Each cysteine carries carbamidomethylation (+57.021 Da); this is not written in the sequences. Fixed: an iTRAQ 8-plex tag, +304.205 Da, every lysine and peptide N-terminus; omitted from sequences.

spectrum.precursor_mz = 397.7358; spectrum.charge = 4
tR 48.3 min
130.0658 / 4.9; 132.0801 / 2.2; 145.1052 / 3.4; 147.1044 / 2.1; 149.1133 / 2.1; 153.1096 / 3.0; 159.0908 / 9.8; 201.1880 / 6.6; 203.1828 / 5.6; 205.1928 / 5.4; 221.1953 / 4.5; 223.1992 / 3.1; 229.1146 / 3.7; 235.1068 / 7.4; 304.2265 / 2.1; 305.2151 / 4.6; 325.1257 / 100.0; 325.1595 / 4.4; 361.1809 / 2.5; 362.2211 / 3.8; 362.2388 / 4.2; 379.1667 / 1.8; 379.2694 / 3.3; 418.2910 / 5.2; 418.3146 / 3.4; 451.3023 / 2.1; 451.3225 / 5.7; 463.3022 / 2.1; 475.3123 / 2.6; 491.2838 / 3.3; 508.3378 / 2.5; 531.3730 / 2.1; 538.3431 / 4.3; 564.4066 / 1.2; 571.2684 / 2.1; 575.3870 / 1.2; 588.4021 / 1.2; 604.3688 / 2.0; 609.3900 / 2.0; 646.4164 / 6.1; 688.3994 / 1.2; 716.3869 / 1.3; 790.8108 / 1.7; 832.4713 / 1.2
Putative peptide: WLLDFASK (0.90)
PTMs: only the fixed ones; Matched intensity: 12%; Cleavages seen: 6 of 7; Protein's organism: Felis catus; Observed mass: 1586.914 Da
Annotation:
130.0658 / 4.9 ?; 132.0801 / 2.2 ?; 145.1052 / 3.4 ?; 147.1044 / 2.1 ?; 149.1133 / 2.1 ?; 153.1096 / 3.0 ?; 159.0908 / 9.8 W immonium; 201.1880 / 6.6 ?; 203.1828 / 5.6 ?; 205.1928 / 5.4 ?; 221.1953 / 4.5 ?; 223.1992 / 3.1 ?; 229.1146 / 3.7 ?; 235.1068 / 7.4 ?; 304.2265 / 2.1 ?; 305.2151 / 4.6 ?; 325.1257 / 100.0 ?; 325.1595 / 4.4 ?; 361.1809 / 2.5 ?; 362.2211 / 3.8 ?; 362.2388 / 4.2 ?; 379.1667 / 1.8 ?; 379.2694 / 3.3 ?; 418.2910 / 5.2 ?; 418.3146 / 3.4 ?; 451.3023 / 2.1 ?; 451.3225 / 5.7 y1; 463.3022 / 2.1 a1; 475.3123 / 2.6 ?; 491.2838 / 3.3 b1; 508.3378 / 2.5 ?; 531.3730 / 2.1 ?; 538.3431 / 4.3 y2; 564.4066 / 1.2 ?; 571.2684 / 2.1 ?; 575.3870 / 1.2 ?; 588.4021 / 1.2 ?; 604.3688 / 2.0 b2; 609.3900 / 2.0 y3; 646.4164 / 6.1 ?; 688.3994 / 1.2 ?; 716.3869 / 1.3 ?; 790.8108 / 1.7 ?; 832.4713 / 1.2 b4

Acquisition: The biological source of the sample is Felis catus. Sample details: time: 7 days post-infection. Cleavage enzyme: trypsin. The mass spectrometer was TripleTOF 5600.